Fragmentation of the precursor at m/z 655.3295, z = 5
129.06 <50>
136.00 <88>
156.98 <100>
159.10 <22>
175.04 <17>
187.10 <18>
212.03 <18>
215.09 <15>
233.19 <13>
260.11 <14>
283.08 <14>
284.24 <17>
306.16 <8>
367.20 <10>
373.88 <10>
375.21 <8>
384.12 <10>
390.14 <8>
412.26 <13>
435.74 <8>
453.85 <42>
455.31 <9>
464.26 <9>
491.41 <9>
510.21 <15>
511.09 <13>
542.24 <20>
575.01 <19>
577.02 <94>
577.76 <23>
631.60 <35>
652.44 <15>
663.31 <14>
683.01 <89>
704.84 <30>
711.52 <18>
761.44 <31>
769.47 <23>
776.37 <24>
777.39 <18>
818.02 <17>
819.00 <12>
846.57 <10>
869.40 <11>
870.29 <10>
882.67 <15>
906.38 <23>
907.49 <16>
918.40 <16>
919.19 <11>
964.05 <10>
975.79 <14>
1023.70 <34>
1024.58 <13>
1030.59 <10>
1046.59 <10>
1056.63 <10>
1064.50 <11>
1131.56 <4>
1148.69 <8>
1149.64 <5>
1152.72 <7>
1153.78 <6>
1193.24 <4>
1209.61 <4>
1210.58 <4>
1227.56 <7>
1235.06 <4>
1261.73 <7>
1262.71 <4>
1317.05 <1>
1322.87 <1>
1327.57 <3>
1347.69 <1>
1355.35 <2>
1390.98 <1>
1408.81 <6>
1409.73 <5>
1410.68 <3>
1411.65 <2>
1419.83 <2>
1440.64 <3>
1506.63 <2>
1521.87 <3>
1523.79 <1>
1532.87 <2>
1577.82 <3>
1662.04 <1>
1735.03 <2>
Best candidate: AKGGGYENESAYPNAELIFLEIHNIHVMR 99%
Theoretical neutral mass: 3271.6084 Da; Mass error: +0.8 ppm; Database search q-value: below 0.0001; Protein's organism: Mus musculus; Precursor neutral mass: 3271.611 Da; Residues the ladder does not order: A1-G3, G4-E7, N8-A11, P13-N14, I22-H23, N24-I25, H26-V27
Matched peaks: y_1 175.04, y_2 306.16, y_4 542.24, y_6 769.47, y_8 2+ 510.21, y_9 1148.69, y_9 2+ 575.01, y_10 1261.73, y_10 2+ 631.60, y_11 1408.81, y_11 2+ 704.84, y_12 1521.87, y_12 2+ 761.44, y_13 2+ 818.02, y_14 2+ 882.67, y_15 2+ 918.40, y_17 2+ 1023.70, y_17 3+ 683.01, b_3 2+ 129.06, b_7 663.31, b_11 1064.50, b_12 1227.56, y_1-H2O 156.98, b_12-H2O 1209.61, b_12-NH3 1210.58, b_9 2+ or y_7 2+ 453.85, y_7 or b_9 906.38, imm Y 136.00, y_9 iso1 1149.64, y_10 iso1 1262.71, y_11 iso1 1409.73

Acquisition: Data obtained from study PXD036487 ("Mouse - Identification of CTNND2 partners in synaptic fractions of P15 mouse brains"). Organism of origin: Mus musculus. Experimental condition: strain: Swiss; material: brain synaptic membrane fraction; time: postnatal day 15. Digestion: trypsin. The instrument was Orbitrap Fusion, and the fragmentation method was HCD. Fragments were measured at unit resolution, so match them within 0.5 m/z.